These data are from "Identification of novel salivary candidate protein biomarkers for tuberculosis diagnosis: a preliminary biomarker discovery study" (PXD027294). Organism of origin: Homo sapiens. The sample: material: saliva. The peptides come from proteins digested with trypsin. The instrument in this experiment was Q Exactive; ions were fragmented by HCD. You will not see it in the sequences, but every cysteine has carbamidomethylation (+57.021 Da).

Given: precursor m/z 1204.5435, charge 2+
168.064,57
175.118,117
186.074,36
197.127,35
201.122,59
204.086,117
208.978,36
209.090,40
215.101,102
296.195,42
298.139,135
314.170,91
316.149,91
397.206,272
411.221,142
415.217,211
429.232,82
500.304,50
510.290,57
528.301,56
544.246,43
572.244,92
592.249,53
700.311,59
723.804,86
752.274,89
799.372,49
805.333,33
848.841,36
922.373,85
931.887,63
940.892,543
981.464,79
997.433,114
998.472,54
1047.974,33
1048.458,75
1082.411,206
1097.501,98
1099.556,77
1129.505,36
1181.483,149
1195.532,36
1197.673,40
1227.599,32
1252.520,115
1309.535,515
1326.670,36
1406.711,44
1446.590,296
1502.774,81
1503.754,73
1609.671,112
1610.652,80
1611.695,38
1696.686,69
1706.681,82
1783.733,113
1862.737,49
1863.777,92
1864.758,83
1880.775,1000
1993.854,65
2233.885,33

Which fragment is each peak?
175.118 is y1; 201.122 is int VT; 215.101 is b2; 298.139 is int DVT-H2O; 314.170 is b3; 316.149 is int DVT; 397.206 is b4-H2O; 415.217 is b4; 429.232 is int DVTL; 500.304 is a5; 510.290 is b5-H2O; 528.301 is b5; 572.244 is int PSSYH; 592.249 is y5; 723.804 is y13 2+; 752.274 is y6; 805.333 is y14 2+; 848.841 is y15 2+; 922.373 is y8; 931.887 is y17-H2O 2+; 940.892 is y17 2+; 997.433 is y18 2+; 1047.974 is y19 2+; 1082.411 is y9; 1097.501 is y20 2+; 1099.556 is b10; 1181.483 is y10; 1195.532 is precursor-H2O 2+; 1227.599 is b12; 1252.520 is y11; 1309.535 is y12; 1326.670 is b13; 1446.590 is y13; 1609.671 is y14; 1696.686 is y15; 1783.733 is y16; 1862.737 is y17-H2O; 1863.777 is y17-NH3; 1880.775 is y17; 1993.854 is y18

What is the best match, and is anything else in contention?
#1 VDVTLPSSYHGAVCGLCGNMDR, firm, 99%